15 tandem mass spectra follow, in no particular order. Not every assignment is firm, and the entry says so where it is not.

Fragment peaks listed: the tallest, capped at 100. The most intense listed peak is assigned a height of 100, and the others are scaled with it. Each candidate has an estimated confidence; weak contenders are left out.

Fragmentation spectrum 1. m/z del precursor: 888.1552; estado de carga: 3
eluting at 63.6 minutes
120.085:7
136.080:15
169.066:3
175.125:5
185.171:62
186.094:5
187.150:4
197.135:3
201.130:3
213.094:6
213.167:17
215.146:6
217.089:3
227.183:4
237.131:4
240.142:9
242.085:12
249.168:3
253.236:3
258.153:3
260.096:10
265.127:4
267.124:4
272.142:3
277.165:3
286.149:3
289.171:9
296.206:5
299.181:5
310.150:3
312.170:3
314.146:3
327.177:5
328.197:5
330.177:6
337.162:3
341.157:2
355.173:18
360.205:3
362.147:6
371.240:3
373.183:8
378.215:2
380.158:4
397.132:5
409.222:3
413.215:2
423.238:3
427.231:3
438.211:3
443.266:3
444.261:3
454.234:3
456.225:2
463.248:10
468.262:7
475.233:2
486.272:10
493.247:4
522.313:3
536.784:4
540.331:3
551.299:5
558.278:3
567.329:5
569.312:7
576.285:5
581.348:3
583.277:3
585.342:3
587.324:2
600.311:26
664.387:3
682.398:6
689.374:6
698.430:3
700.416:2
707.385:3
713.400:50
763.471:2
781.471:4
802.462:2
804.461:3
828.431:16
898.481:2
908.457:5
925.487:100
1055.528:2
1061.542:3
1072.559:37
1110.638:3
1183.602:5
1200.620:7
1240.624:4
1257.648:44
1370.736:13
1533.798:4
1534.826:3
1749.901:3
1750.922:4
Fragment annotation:
y15: 1750.92
y13: 1534.83
b5-H2O: 454.23
Likeliest peptide: LVDGSLLTLDTYLGQFPDIKNRIA
Assignment confidence: weak
Competing matches: -

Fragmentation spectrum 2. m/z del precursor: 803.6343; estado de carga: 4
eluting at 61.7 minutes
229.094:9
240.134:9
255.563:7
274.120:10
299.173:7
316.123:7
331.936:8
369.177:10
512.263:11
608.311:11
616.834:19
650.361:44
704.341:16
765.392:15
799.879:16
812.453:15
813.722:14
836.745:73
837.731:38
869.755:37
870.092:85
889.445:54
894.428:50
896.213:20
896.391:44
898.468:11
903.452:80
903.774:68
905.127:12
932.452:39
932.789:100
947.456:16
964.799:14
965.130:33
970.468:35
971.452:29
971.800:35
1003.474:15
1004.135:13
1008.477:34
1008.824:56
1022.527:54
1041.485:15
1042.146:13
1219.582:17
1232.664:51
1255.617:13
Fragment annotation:
y24+++ isotope: 932.79
y22+++ isotope: 870.09
y23+++: 903.45
y21+++: 836.75
y8: 1022.53
y15++: 889.45
y10: 1232.66
y7: 894.43
y5: 650.36
y24+++: 932.45
y22+++: 869.76
b26+++: 970.47
y26+++: 1008.48
y10++: 616.83
y6: 765.39
y10-NH3++: 608.31
int C[Carbamidomethyl]I: 274.12
int NN: 229.09
int SNN: 316.12
int GLQ: 299.17
Likeliest peptide: TSNNSTVAC[Carbamidomethyl]IDRN[Deamidated]GLQSC[Carbamidomethyl]PIKEDSFLQR
Assignment confidence: moderate
Competing matches: TSNN[Deamidated]STVAC[Carbamidomethyl]IDRNGLQSC[Carbamidomethyl]PIKEDSFLQR - very weak; TSN[Deamidated]NSTVAC[Carbamidomethyl]IDRNGLQSC[Carbamidomethyl]PIKEDSFLQR - very weak

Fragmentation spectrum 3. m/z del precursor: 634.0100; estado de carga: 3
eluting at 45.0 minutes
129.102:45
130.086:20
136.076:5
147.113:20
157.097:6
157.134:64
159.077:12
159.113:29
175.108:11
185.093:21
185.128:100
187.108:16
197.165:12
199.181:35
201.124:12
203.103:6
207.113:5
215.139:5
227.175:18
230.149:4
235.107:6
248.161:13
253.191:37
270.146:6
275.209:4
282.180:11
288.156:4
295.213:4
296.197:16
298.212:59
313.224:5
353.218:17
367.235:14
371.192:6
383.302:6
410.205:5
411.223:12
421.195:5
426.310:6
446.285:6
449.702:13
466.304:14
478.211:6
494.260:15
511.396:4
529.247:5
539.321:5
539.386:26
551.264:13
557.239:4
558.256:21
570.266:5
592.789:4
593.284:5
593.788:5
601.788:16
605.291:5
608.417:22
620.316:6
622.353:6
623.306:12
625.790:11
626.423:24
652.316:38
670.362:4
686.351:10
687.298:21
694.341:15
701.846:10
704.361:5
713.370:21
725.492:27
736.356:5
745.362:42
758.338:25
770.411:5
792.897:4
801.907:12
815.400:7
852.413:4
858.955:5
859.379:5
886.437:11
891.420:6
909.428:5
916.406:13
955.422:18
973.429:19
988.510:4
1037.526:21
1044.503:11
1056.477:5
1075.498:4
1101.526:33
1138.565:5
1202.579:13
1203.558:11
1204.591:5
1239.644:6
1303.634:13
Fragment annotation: none
Likeliest peptide: unknown

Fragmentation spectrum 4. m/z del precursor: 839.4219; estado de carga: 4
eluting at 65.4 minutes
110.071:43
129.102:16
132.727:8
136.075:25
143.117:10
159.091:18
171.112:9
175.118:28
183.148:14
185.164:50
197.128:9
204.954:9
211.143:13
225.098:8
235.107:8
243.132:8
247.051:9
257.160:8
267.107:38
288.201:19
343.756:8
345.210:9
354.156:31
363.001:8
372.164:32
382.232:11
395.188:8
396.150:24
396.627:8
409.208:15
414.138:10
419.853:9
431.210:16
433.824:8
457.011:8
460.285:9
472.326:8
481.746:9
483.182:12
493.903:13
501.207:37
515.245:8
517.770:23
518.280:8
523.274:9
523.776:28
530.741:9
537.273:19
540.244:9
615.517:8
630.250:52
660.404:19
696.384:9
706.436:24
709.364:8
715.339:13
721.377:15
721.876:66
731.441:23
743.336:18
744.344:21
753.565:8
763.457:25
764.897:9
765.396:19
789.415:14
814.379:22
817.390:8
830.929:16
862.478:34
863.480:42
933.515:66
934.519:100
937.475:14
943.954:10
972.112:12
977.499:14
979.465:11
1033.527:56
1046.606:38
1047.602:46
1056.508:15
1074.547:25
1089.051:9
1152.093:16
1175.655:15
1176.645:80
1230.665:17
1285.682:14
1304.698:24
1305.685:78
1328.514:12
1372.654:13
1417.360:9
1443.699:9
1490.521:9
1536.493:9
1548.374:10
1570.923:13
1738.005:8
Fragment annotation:
y9: 933.52
y10 isotope: 1047.60
imm H: 110.07
y10: 1046.61
int FSHE: 501.21
y8: 862.48
int FSH: 372.16
int FSH-H2O: 354.16
y1: 175.12
b10-NH3: 1074.55
y12: 1304.70
int HEE: 396.15
y7: 731.44
b10-H2O++: 537.27
y6: 660.40
y2: 288.20
y11: 1175.66
y13++: 721.38
b9-NH3: 937.48
int SHEE: 483.18
y4: 460.29
y14++: 764.90
Likeliest peptide: LKPNM[Oxidation]VTPGHAC[Carbamidomethyl]TQKFSHEEIAMATVTALR
Assignment confidence: strong
Competing matches: -

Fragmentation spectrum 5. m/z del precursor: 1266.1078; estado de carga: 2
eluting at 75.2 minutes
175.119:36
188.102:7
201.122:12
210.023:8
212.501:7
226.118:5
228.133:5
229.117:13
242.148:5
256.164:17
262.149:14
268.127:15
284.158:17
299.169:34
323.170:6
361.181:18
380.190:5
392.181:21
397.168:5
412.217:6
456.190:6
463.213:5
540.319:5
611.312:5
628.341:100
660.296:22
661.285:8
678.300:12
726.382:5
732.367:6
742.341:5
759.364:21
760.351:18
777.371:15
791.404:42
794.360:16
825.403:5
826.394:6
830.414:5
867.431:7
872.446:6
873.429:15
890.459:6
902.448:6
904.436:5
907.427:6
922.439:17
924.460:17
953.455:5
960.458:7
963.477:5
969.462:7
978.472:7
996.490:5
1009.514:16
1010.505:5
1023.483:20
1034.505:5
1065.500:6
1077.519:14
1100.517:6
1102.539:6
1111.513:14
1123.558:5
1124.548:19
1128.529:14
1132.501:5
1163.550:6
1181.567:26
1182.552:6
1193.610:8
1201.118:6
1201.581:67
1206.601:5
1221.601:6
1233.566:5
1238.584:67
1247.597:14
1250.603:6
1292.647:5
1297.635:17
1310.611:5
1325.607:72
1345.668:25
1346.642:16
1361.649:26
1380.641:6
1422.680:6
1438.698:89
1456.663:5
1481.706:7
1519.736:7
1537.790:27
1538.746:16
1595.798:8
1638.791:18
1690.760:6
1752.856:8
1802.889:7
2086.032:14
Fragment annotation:
y6: 628.34
y13: 1325.61
y12: 1238.58
y7: 791.40
y1: 175.12
y11: 1181.57
int DLY: 392.18
y9: 1023.48
y10: 1124.55
y3: 361.18
y8: 922.44
y16-H2O++: 826.39
y11-H2O: 1163.55
int GIA: 242.15
y14: 1456.66
b11: 1292.65
y8-H2O: 904.44
y6-NH3: 611.31
Likeliest peptide: RKDLYANNVMSGGTTMYPGIADR selected as M+1
Assignment confidence: moderate
Competing matches: RKDLYAN[Deamidated]NVMSGGTTMYPGIADR - very weak

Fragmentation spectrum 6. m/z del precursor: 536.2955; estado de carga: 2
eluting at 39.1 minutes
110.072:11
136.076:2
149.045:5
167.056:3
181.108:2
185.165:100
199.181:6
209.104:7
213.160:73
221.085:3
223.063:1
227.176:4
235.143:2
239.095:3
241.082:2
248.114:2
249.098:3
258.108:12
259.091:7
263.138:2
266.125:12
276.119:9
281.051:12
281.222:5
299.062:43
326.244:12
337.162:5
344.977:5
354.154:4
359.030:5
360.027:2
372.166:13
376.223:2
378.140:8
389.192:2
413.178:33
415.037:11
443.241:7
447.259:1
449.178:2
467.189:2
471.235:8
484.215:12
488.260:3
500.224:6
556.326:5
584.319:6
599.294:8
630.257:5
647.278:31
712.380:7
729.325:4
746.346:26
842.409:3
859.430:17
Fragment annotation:
a2: 185.17
b2: 213.16
y3: 413.18
y5: 647.28
y6: 746.35
y7: 859.43
int YAH: 372.17
b3: 326.24
int HQ: 266.13
y2-H2O: 258.11
y4: 484.22
imm H: 110.07
y2: 276.12
int VYAH: 471.24
int AH: 209.10
y2-NH3: 259.09
int LI-CO: 199.18
int YAHQ: 500.22
int AHQ: 337.16
y5-NH3: 630.26
int LI: 227.18
y6-NH3: 729.33
y7-NH3: 842.41
int AH-CO: 181.11
int IVY: 376.22
int VY: 263.14
y4-NH3: 467.19
imm Y: 136.08
int VY-CO: 235.14
int IVYA: 447.26
Likeliest peptide: VLIVYAHQE
Assignment confidence: very strong
Competing matches: -

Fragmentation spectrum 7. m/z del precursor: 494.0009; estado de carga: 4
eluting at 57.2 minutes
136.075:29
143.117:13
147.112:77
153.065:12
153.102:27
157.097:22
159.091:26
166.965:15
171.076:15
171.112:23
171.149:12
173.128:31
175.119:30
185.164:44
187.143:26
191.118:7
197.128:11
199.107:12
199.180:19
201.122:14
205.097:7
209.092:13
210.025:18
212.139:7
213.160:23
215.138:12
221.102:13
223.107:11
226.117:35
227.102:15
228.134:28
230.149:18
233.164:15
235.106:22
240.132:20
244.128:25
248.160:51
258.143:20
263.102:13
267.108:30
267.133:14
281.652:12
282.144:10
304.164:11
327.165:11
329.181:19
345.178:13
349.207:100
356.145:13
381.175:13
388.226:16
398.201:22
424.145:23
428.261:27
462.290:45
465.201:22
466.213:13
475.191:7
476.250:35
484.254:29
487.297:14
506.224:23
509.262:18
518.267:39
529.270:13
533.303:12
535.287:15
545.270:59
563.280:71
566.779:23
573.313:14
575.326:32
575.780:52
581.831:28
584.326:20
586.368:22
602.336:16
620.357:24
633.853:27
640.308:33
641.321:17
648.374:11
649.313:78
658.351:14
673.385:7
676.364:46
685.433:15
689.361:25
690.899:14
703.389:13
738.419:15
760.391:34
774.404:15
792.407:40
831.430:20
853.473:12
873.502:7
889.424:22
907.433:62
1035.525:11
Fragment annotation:
y3: 349.21
y12++: 649.31
y1: 147.11
b5: 563.28
y9: 907.43
b5-H2O: 545.27
y11++: 575.78
y2: 248.16
b6: 676.36
y4: 462.29
y8: 792.41
y10++: 518.27
b4: 476.25
y12-H2O++: 640.31
int SL-CO: 173.13
int TI-CO: 187.14
int DK: 244.13
y6: 620.36
y11-H2O++: 566.78
int FDKD: 506.22
int FS: 235.11
y9-H2O: 889.42
b2: 258.14
b2-H2O: 240.13
b3: 329.18
y10-H2O++: 509.26
a2: 230.15
a5: 535.29
int SL: 201.12
b6-H2O: 658.35
int FD: 263.10
int TI: 215.14
int TI-H2O: 197.13
y10: 1035.53
b5++: 282.14
Likeliest peptide: KEAFSLFDKDGDGTITTK
Assignment confidence: very strong
Competing matches: -

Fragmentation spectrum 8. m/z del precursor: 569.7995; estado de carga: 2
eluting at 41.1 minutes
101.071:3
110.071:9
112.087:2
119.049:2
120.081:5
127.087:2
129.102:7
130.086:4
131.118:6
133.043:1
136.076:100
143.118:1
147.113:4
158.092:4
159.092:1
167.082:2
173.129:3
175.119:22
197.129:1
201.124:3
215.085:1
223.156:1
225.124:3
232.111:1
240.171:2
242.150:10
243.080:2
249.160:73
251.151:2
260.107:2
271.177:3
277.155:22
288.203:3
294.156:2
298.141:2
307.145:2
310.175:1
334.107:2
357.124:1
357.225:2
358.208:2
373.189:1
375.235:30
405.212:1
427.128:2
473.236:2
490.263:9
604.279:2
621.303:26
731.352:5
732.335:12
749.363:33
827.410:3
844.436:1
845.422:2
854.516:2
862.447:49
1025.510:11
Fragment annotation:
imm Y: 136.08
a2: 249.16
y7: 862.45
y6: 749.36
y3: 375.24
y5: 621.30
b2: 277.16
y1: 175.12
y6-NH3: 732.34
y8: 1025.51
int LQ: 242.15
y4: 490.26
y6-H2O: 731.35
y1-NH3: 158.09
imm Q: 101.07
y2: 288.20
y2-NH3: 271.18
int SL: 201.12
int SL-CO: 173.13
y3-NH3: 358.21
y4-NH3: 473.24
int MN[Deamidated]S: 334.11
imm R-NH3: 112.09
y3-H2O: 357.23
y5-NH3: 604.28
int QM: 260.11
y7-NH3: 845.42
int YLQ: 405.21
int LQM: 373.19
y7-H2O: 844.44
int QM-CO: 232.11
Likeliest peptide: LYLQMN[Deamidated]SLR
Assignment confidence: very strong
Competing matches: -

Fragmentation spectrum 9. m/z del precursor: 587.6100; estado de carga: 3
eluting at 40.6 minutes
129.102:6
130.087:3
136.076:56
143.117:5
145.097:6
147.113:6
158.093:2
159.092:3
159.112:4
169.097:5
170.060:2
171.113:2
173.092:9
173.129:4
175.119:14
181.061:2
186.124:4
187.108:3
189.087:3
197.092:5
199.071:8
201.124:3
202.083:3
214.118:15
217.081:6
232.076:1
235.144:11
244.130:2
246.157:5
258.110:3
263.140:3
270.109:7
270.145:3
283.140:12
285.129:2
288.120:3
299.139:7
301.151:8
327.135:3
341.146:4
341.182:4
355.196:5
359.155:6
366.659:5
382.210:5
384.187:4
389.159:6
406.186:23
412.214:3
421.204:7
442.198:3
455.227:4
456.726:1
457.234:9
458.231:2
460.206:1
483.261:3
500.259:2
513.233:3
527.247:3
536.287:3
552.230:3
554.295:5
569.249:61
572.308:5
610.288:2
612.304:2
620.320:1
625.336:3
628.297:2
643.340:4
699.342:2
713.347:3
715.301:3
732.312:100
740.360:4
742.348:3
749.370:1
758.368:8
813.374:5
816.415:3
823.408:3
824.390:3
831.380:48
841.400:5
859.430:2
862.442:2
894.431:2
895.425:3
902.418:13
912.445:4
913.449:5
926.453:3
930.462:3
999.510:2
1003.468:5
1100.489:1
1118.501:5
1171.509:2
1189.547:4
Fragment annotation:
y5: 732.31
y4: 569.25
imm Y: 136.08
y6: 831.38
y3: 406.19
y1: 175.12
y7: 902.42
int VY-CO: 235.14
int TA: 173.09
y13++: 758.37
int DT-H2O: 199.07
int YY-CO: 299.14
int DTA-H2O: 270.11
int DT: 217.08
y3-NH3: 389.16
int TA-CO: 145.10
y5++: 366.66
y8: 1003.47
y9: 1118.50
int AV-CO: 143.12
y2: 246.16
int SL-CO: 173.13
b3-NH3: 341.15
int DT-CO: 189.09
int VY: 263.14
int YY: 327.14
int SL: 201.12
int DTA: 288.12
y4++: 285.13
y1-NH3: 158.09
int AV: 171.11
int C[Carbamidomethyl]A: 232.08
y13-H2O++: 749.37
y9-H2O: 1100.49
Likeliest peptide: [Carbamyl]-NSLRAGDTAVYYC[Carbamidomethyl]AR selected as M+1
Assignment confidence: moderate
Competing matches: [Carbamyl]-N[Deamidated]SLRAGDTAVYYC[Carbamidomethyl]AR - very weak

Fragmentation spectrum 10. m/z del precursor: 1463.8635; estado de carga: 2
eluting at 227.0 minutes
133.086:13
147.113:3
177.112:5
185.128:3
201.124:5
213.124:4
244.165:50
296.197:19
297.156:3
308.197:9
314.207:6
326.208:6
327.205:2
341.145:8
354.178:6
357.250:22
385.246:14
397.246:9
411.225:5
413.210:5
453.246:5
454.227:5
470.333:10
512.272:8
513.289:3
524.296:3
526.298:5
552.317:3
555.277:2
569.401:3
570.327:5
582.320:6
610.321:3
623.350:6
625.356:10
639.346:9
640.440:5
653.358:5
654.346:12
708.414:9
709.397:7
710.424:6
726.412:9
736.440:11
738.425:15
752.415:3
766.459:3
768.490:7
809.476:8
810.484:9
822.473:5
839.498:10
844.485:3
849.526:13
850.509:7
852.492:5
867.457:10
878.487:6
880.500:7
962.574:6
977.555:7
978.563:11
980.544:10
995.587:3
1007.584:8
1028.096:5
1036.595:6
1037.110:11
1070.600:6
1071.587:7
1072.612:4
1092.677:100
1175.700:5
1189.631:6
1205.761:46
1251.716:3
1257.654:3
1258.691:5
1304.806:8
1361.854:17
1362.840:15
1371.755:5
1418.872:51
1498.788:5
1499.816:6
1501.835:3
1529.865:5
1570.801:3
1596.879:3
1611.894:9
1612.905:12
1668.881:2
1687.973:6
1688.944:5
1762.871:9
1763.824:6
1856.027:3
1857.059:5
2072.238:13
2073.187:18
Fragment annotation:
y10: 1092.68
y14: 1418.87
y2: 244.17
y11: 1205.76
y3: 357.25
int VTI-H2O: 296.20
y13: 1361.85
int VTIA: 385.25
y4: 470.33
b21-NH3++: 1071.59
y7: 768.49
int PNIQAV: 623.35
int VTI: 314.21
int PNIQ: 453.25
y6: 640.44
y1: 147.11
y5: 569.40
int LGGV: 327.21
Likeliest peptide: [Acetyl]-EELNKLLGGVTIAQGGVLPNIQAVLLPK
Assignment confidence: weak
Competing matches: EELNK[Acetyl]LLGGVTIAQGGVLPNIQAVLLPK - weak

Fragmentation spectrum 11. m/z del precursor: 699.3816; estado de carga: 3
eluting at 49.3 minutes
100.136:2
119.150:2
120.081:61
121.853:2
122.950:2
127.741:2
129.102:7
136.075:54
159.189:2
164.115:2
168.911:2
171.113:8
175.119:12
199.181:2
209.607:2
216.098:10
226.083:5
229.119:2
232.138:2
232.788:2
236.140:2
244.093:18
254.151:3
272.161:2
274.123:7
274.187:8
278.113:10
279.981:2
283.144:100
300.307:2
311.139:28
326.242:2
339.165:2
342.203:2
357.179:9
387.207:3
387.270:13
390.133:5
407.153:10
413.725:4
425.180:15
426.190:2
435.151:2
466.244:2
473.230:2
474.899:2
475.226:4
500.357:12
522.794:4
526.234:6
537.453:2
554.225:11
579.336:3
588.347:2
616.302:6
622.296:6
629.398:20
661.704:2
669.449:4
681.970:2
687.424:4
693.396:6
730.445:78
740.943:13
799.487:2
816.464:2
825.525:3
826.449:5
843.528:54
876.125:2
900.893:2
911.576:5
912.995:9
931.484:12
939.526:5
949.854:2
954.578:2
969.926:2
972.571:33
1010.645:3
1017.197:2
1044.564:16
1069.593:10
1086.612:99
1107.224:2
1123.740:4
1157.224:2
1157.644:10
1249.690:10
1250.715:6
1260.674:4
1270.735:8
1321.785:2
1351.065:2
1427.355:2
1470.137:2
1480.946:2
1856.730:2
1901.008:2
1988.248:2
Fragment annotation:
int FY-CO: 283.14
y9: 1086.61
y6: 730.45
imm F: 120.08
y7: 843.53
imm Y: 136.08
y8: 972.57
int FY: 311.14
y5: 629.40
int NE: 244.09
int FYN: 425.18
y3: 387.27
y1: 175.12
y4: 500.36
int FYNE: 554.23
int YN: 278.11
int YNE: 407.15
y9-NH3: 1069.59
int NE-CO: 216.10
int NEL: 357.18
y2: 274.19
a1: 129.10
int NE-H2O: 226.08
y7-H2O: 825.53
int NEL-H2O: 339.17
int ILV: 326.24
Likeliest peptide: [Carbamyl]-LKEGTKFYNELTEILVR
Assignment confidence: strong
Competing matches: -

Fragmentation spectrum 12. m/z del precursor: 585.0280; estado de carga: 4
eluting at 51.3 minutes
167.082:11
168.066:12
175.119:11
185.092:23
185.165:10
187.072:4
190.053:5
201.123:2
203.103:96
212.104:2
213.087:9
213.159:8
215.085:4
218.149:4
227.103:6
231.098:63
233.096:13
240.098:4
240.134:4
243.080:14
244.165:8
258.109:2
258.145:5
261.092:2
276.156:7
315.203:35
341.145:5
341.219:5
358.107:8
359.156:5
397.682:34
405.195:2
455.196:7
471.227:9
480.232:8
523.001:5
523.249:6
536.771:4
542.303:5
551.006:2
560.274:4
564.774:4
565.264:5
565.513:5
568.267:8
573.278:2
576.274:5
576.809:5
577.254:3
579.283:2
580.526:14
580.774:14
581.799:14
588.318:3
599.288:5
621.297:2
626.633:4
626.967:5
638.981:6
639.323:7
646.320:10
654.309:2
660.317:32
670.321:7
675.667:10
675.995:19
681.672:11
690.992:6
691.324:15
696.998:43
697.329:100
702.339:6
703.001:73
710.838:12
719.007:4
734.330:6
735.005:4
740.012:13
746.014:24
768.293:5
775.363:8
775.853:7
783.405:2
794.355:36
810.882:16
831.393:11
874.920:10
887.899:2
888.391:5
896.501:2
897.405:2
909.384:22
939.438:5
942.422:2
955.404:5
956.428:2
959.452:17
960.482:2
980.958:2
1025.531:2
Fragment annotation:
a2: 203.10
y18+++: 703.00
b2: 231.10
y3: 315.20
y17+++: 660.32
y19+++: 746.01
y14++: 810.88
precursor-NH3++++: 580.77
precursor-H2O++++: 580.53
y10++: 581.80
y12++: 710.84
y11++: 646.32
y15++: 874.92
b2-H2O: 213.09
y13++: 775.36
b3-H2O: 341.15
y16++: 939.44
y16+++ isotope: 626.97
b3: 359.16
int EK: 258.15
b16++: 955.40
int EK-H2O: 240.13
y2: 218.15
int EQ-H2O: 240.10
y16+++: 626.63
y2-NH3: 201.12
y17-H2O++: 980.96
int EQ: 258.11
y10-NH3++: 573.28
Likeliest peptide: TEQTEKAEEETRM[Oxidation]ENSLPAK
Assignment confidence: very strong
Competing matches: -

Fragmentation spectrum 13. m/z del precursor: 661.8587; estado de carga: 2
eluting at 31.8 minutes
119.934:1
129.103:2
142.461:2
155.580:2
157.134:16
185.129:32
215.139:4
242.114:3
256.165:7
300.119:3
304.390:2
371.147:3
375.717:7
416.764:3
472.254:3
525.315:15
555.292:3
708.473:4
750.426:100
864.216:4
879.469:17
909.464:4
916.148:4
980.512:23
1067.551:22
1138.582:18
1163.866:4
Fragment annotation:
y7: 750.43
b2: 185.13
y9: 980.51
y10: 1067.55
y11: 1138.58
y8: 879.47
a2: 157.13
y5: 525.32
b3: 256.17
y7++: 375.72
y2: 215.14
Likeliest peptide: LAASTEPQGPRPV
Assignment confidence: very strong
Competing matches: -

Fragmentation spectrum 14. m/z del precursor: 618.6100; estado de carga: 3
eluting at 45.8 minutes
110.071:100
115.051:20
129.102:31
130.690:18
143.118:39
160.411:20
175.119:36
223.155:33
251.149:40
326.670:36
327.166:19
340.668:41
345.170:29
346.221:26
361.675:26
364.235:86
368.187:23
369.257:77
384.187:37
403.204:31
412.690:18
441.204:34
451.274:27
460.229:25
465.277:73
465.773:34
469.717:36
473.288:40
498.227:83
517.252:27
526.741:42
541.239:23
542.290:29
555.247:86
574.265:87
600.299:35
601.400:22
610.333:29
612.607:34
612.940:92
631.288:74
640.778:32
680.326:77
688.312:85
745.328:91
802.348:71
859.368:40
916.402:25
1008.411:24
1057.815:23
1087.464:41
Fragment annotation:
imm H: 110.07
precursor-NH3+++: 612.94
y11: 745.33
y8: 574.27
b13++: 555.25
y10: 688.31
b11++: 498.23
b6: 680.33
y9: 631.29
y12: 802.35
b12++: 526.74
y17: 1087.46
b6++: 340.67
y13: 859.37
b7++: 384.19
y1: 175.12
b10++: 469.72
b9++: 441.20
precursor-H2O+++: 612.61
b16++: 640.78
y5: 403.20
b3: 345.17
y7: 517.25
y14: 916.40
y6: 460.23
int GG: 115.05
b3-H2O: 327.17
b8++: 412.69
Likeliest peptide: MGRPTHSGGGGGGGGGGGGGGGGR
Assignment confidence: very strong
Competing matches: -

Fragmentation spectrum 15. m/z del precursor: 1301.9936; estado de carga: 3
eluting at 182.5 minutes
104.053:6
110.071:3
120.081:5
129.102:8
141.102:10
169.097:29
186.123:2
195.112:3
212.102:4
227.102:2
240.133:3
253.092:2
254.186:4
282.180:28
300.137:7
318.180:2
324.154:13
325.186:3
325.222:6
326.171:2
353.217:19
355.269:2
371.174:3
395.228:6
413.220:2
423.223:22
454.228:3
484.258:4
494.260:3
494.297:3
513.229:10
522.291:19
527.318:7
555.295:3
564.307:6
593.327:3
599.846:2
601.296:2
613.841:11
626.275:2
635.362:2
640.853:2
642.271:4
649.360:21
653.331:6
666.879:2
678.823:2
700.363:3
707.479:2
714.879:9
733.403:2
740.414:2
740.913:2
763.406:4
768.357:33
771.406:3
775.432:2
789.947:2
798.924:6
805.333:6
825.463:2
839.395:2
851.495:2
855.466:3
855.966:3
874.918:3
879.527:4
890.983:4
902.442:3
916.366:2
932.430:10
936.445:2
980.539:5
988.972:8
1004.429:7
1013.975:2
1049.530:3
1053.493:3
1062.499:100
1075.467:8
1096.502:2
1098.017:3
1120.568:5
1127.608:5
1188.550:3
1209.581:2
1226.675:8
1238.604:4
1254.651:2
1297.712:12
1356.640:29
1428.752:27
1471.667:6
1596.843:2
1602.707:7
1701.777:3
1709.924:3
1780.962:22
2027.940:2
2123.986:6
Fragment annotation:
y19++: 1062.50
int PA: 169.10
y12: 1356.64
int PAL: 282.18
b13: 1428.75
b17: 1780.96
int PPEV: 423.22
b12++: 649.36
int PPEVV: 522.29
int PALA: 353.22
int PPE: 324.15
b12: 1297.71
b11++: 613.84
y4: 513.23
int PA-CO: 141.10
b13++: 714.88
b11: 1226.68
y9: 1075.47
y8: 1004.43
b5: 527.32
int AMP: 300.14
y14: 1602.71
int PPEVVM: 653.33
b15++: 798.92
y19: 2123.99
b10++: 564.31
y6: 805.33
y13: 1471.67
imm M: 104.05
imm F: 120.08
b9: 980.54
b10: 1127.61
b14++: 763.41
y5: 642.27
y23++: 1238.60
int PN: 212.10
b17++: 890.98
y19-H2O++: 1053.49
imm H: 110.07
int PNLE: 454.23
b16: 1709.92
y15: 1701.78
b16++ isotope: 855.97
int PP: 195.11
y10: 1188.55
y20++: 1098.02
int PNL: 325.19
int PNLEFV: 700.36
b16++: 855.47
int AMPA: 371.17
int PEV: 326.17
int HD: 253.09
int MPAL: 413.22
b15: 1596.84
int PNLEF: 601.30
int FVA: 318.18
b8: 851.50
y18++: 1013.98
y12++: 678.82
int PE: 227.10
b3: 355.27
y7-NH3: 916.37
Likeliest peptide: KLIGDPNLEFVAMPALAPPEVVMDPALAAQYEHDLE
Assignment confidence: very strong
Competing matches: -

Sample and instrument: Source organism: Homo sapiens. Fragmentation | HCD.